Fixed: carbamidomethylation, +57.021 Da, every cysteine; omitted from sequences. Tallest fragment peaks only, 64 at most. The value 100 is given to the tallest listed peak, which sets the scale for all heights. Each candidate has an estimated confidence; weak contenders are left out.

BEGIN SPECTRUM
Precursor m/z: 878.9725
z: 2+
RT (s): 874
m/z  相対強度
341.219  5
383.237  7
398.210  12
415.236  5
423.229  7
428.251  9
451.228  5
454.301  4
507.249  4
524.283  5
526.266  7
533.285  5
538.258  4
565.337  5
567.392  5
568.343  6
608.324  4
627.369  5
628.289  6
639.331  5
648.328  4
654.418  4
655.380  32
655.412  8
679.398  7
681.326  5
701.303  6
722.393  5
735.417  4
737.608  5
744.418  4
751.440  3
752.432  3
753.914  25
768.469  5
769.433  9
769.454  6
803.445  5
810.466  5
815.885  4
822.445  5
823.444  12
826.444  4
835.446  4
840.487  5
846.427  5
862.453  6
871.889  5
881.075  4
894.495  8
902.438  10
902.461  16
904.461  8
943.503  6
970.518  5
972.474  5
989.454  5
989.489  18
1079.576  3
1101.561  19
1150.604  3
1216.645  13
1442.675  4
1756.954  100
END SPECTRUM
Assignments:
533.285 y5
423.229 y9(2+)
902.461 y10 +G
989.489 y11 +S
608.324 y13(2+) +LL
835.446 y17(2+)
428.251 b4
655.380 b6 +NL
768.469 b7 +L
972.474 y11-17
769.433 y16-18(2+)
826.444 y17-18(2+)
524.283 b5-18
751.440 b7-17
894.495 b9-18
1079.576 b11-17
1150.604 b12-17
1756.954 prec
341.219 internal NII
454.301 internal IINL
Top hit: SNIINLLSGPSAGVTDAK
Certainty: probable, 90%
Monoisotopic mass: 1755.9367 Da; Backbone bonds with an ion: 8 of 17; Taxon: Mus musculus; Neutral mass: 1755.930 Da

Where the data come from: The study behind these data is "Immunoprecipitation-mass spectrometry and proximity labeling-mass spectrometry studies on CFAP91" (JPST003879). Taxon: Mus musculus. Sample details: method: nanoLC-MS/MS, timsTOF Pro. The protein sample was treated with trypsin for digestion.